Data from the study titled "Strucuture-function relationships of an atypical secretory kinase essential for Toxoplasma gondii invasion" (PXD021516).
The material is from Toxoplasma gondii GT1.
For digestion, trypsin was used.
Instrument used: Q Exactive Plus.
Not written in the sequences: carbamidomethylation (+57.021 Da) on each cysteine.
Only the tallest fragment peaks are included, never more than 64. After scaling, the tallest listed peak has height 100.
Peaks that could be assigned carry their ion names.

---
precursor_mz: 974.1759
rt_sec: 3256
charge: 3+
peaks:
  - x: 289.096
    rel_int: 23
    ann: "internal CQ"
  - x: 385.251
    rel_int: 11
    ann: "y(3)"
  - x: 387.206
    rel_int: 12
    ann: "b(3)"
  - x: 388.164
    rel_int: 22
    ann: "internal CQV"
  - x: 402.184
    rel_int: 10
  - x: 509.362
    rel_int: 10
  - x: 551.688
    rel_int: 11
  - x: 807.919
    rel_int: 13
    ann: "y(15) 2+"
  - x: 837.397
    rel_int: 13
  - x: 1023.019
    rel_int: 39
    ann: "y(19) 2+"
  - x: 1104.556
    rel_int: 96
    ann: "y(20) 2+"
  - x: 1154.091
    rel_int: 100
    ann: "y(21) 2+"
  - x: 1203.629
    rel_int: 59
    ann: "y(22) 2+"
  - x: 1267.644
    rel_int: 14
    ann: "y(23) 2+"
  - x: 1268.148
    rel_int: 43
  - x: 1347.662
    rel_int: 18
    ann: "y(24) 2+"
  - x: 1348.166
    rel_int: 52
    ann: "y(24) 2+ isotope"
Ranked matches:
* IICQVVYSTIEGDRVLATAESTELPR - highly likely, 90%
Explained intensity: 84% | Backbone bonds with an ion: 8 of 25 | Measured neutral mass: 2919.506 Da | Order taken from the database: S8-E11, G12-E23, L24-R26